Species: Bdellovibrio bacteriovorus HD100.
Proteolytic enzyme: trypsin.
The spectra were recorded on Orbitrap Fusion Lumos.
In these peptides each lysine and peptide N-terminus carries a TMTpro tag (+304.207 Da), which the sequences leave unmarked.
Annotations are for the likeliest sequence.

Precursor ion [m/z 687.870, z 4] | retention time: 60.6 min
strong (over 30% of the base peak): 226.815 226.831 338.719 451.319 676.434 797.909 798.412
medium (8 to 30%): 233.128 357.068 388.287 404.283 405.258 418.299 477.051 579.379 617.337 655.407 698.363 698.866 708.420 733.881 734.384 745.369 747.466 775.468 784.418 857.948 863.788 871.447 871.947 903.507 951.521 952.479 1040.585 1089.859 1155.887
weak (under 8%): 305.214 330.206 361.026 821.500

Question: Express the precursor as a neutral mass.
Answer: Mass (neutral) 2747.451 Da, computed as (m/z − 1.00728) × 4.

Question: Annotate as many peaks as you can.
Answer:
305.214: intact tag
330.206: y3-NH3^2
338.719: y3^2
451.319: y1
579.379: y2
676.434: y3
698.363: b11^2
698.866: b11^2 M+1
733.881: b12^2
734.384: b12^2 M+1
747.466: y4
775.468: b6
797.909: b13^2
798.412: b13^2 M+1
871.447: b14^2
871.947: b14^2 M+1
903.507: b7
1040.585: b8

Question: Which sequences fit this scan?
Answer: GGASVVQHPEEAQFPYAPQK
Posterior probability: 99%
Next best: none